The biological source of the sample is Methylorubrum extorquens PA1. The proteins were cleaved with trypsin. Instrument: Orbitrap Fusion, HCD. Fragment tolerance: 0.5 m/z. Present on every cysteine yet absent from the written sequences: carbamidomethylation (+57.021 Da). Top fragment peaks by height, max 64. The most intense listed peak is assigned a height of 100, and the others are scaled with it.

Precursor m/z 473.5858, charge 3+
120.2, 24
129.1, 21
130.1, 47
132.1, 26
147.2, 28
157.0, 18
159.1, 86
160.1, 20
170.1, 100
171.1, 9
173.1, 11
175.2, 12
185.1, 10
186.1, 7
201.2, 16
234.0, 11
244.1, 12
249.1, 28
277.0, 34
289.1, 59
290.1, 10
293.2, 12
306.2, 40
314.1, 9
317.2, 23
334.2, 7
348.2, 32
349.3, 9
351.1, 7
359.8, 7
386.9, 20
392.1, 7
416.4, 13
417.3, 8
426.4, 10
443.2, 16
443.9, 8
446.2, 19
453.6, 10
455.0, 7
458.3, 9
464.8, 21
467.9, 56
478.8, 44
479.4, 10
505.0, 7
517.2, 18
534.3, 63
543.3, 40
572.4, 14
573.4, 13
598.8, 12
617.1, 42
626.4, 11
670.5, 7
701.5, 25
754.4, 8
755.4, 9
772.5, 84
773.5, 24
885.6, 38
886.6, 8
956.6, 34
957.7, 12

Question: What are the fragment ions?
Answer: y1 +K 147.2 | y4 +PAT 416.4 | y5 +R 572.4 | y6 +E 701.5 | y7 +A 772.5 | y7^2 386.9 | y8 +I 885.6 | y9 +A 956.6 | y9^2 478.8 | y10^2 +E 543.3 | y11^2 +F 617.1 | b2 +WF 334.2 | b4 +EA 534.3 | b6^2 +IA 359.8 | y1-H2O 129.1 | y1-NH3 130.1 | a2 306.2 | precursor-H2O^3 467.9 | Imm-F 120.2 | Imm-W 159.1 | y7 M+1 773.5 | y8 M+1 886.6 | y9 M+1 957.7

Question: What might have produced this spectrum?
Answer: WFEAIAERPATK - almost certain, 99%

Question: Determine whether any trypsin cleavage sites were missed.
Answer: None were missed.